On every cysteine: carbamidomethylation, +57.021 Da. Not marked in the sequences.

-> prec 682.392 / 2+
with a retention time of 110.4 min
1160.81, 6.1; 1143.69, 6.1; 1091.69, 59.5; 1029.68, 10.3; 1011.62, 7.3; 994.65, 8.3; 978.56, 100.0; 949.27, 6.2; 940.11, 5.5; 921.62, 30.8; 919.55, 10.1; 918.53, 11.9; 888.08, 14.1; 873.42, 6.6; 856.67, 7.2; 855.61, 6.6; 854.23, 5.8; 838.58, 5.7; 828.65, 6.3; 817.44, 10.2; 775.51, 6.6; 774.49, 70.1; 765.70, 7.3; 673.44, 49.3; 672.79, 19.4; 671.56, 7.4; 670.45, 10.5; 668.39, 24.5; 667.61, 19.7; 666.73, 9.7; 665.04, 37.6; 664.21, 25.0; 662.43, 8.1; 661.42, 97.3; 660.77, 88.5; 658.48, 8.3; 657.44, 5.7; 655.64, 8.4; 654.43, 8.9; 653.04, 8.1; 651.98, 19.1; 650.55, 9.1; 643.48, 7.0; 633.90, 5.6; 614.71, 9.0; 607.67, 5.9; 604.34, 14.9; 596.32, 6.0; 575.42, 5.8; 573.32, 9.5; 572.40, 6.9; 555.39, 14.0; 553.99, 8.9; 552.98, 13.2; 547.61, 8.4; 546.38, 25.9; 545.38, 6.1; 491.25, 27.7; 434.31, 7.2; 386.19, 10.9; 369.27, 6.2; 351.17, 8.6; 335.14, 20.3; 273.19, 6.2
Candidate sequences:
- [Carbamyl]-KTIGFIGLGVMGK, likely
- K[Carbamyl]TIGFIGLGVMGK, long shot
Protein match: Uncharacterized oxidoreductase YkwC (ykwC, O34948) | Protein positions: 3-15
Assigned peaks for the leading candidate:
1160.81, 6.1 b11; 1143.69, 6.1 b11-NH3; 1091.69, 59.5 y11; 1029.68, 10.3 b10; 1011.62, 7.3 b10-H2O; 994.65, 8.3 n/a; 978.56, 100.0 y10; 949.27, 6.2 n/a; 940.11, 5.5 n/a; 921.62, 30.8 y9; 919.55, 10.1 n/a; 918.53, 11.9 n/a; 888.08, 14.1 n/a; 873.42, 6.6 b8; 856.67, 7.2 n/a; 855.61, 6.6 b8-H2O; 854.23, 5.8 n/a; 838.58, 5.7 n/a; 828.65, 6.3 n/a; 817.44, 10.2 n/a; 775.51, 6.6 y8 isotope; 774.49, 70.1 y8; 765.70, 7.3 n/a; 673.44, 49.3 parent-H2O++; 672.79, 19.4 n/a; 671.56, 7.4 n/a; 670.45, 10.5 n/a; 668.39, 24.5 n/a; 667.61, 19.7 n/a; 666.73, 9.7 n/a; 665.04, 37.6 n/a; 664.21, 25.0 n/a; 662.43, 8.1 y7 isotope; 661.42, 97.3 y7; 660.77, 88.5 n/a; 658.48, 8.3 n/a; 657.44, 5.7 n/a; 655.64, 8.4 n/a; 654.43, 8.9 n/a; 653.04, 8.1 n/a; 651.98, 19.1 n/a; 650.55, 9.1 n/a; 643.48, 7.0 n/a; 633.90, 5.6 n/a; 614.71, 9.0 n/a; 607.67, 5.9 n/a; 604.34, 14.9 y6; 596.32, 6.0 n/a; 575.42, 5.8 n/a; 573.32, 9.5 b5-NH3; 572.40, 6.9 b5-H2O; 555.39, 14.0 n/a; 553.99, 8.9 n/a; 552.98, 13.2 n/a; 547.61, 8.4 n/a; 546.38, 25.9 y11++; 545.38, 6.1 n/a; 491.25, 27.7 y5; 434.31, 7.2 y4; 386.19, 10.9 b3; 369.27, 6.2 b3-NH3; 351.17, 8.6 n/a; 335.14, 20.3 y3; 273.19, 6.2 b2

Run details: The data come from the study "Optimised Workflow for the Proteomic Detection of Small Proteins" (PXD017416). Sample origin: Bacillus subtilis subsp. subtilis str. 168. Sample details: strain: 168 trp+; material: cells; extract: Lys-C digest; method: LTQ Orbitrap Elite, CID. Precursors were fragmented using CID. Expect fragment mass errors of up to 0.5 m/z.